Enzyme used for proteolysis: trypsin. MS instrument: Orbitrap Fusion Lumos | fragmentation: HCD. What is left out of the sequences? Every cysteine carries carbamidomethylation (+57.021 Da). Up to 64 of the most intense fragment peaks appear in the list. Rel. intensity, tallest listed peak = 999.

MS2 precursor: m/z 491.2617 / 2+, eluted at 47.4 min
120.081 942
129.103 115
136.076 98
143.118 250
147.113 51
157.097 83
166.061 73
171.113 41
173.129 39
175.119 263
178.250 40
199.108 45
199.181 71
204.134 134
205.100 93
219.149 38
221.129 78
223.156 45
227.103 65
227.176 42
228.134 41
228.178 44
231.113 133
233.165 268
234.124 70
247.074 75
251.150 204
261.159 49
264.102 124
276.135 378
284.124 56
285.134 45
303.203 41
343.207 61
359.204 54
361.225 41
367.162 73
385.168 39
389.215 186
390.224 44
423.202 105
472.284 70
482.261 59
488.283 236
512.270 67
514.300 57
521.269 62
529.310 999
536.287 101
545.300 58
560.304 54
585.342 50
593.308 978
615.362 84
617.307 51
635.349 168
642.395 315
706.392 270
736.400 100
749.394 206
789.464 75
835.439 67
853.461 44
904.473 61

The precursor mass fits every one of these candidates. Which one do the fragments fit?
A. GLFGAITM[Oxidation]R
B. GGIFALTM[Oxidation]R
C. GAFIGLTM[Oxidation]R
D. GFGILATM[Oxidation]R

Result: C, GAFIGLTM[Oxidation]R.

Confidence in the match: confident
Fragment assignments:
120.081  imm(F)
175.119  y1
276.135  b3
359.204  y3-CH4SO
361.225  a4
389.215  b4
423.202  y3
482.261  p-H2O++
529.310  y5-CH4SO
536.287  y4
593.308  y5
642.395  y6-CH4SO
706.392  y6
789.464  y7-CH4SO
853.461  y7